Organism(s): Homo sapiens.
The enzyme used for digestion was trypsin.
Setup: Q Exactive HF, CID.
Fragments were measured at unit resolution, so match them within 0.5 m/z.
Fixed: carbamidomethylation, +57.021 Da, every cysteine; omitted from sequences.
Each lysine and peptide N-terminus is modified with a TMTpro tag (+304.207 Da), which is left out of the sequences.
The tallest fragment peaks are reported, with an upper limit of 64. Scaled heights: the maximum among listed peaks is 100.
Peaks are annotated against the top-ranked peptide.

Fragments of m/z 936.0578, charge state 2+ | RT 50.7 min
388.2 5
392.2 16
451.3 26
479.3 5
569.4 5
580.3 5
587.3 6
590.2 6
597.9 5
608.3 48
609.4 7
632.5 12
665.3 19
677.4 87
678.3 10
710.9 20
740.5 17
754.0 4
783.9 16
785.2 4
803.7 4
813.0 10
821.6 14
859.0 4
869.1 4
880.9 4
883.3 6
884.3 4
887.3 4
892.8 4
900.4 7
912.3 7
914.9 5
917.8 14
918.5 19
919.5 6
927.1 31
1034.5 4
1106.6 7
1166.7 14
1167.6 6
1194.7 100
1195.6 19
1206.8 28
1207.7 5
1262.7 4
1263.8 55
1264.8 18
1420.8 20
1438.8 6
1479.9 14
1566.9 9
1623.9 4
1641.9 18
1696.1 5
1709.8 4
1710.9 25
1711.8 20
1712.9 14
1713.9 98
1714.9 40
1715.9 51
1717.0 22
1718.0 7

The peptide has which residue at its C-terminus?
Lysine (K).

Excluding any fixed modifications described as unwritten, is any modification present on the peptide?
No modifications to list.

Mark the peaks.
b6	1194.7
y3	677.4
y6	1263.8
b3	608.3
prec-H2O²⁺	927.1
y5	1206.8
y1 or a2	451.3
b8	1420.8
b8²⁺	710.9
b4	665.3
b6 isotope	1195.6
y6 isotope	1264.8
y8²⁺	740.5
b1	392.2
y8	1479.9
a6	1166.7
y6²⁺	632.5
y3 isotope	678.3
b3 isotope	609.4
b3-H2O	590.2
b6²⁺	597.9
y5 isotope	1207.7
b2	479.3

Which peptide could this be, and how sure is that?
SSEGPKPEK
Estimated confidence: confident

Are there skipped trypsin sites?
Missed cleavages: none.

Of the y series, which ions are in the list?
y3, y5, y6 and y8.